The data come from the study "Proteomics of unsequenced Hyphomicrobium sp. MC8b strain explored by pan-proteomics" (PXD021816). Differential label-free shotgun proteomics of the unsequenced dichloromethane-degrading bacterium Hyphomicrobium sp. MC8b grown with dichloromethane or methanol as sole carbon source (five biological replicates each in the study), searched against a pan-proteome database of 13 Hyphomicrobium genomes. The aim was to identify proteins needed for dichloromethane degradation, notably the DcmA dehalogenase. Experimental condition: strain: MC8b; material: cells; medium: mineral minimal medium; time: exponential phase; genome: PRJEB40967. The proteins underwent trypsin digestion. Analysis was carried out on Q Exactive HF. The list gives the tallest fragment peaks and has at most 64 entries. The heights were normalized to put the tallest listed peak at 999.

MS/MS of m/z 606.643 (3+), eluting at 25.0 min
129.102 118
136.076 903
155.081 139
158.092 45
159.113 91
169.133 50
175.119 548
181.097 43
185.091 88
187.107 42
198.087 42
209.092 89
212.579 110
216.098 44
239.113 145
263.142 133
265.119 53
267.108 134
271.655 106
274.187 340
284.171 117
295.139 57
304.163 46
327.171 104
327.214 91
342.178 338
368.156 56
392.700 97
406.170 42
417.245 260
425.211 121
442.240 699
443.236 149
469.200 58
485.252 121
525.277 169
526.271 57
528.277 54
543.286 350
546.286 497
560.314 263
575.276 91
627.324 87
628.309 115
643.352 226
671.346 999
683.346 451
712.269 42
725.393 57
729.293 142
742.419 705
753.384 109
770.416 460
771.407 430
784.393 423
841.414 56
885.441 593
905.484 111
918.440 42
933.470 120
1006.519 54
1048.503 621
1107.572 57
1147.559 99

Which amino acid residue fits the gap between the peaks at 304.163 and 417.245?
Observed 113.082, residue mass 113.084, matched to leucine or isoleucine (L/I).

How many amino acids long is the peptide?
It contains 15 residues.

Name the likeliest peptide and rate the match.
RAVDTQVYTTHEIER [99%]

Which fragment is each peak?
136.076	imm. Y
158.092	y1-NH3
175.119	y1
239.113	internal-TH
263.142	b5-H2O++
265.119	internal-YT
267.108	internal-HE
304.163	y2
327.171	b6-H2O++
327.214	b3
342.178	y5++
368.156	internal-THE
392.700	y6++
417.245	y3
425.211	b4-NH3
442.240	b4
469.200	internal-TTHE
525.277	b5-H2O
528.277	y4-H2O
543.286	b5
546.286	y4
628.309	b11-NH3++
643.352	a6
671.346	b6
683.346	y5
742.419	a7
753.384	b7-NH3
770.416	b7
784.393	y6
885.441	y7
905.484	a8
933.470	b8
1048.503	y8

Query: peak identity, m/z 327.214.
m/z 327.214 corresponds to b3, i.e. the first 3 residues (RAV), charge 1+.

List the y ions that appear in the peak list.
y1, y2, y3, y4, y5, y6, y7 and y8.

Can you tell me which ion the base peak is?
m/z 671.346 is identified as b6, representing the first 6 residues (RAVDTQ), charge 1+.

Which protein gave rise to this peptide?
3-isopropylmalate dehydrogenase (leuB, N0B7P7, Hyphomicrobium denitrificans), residues 159 to 173.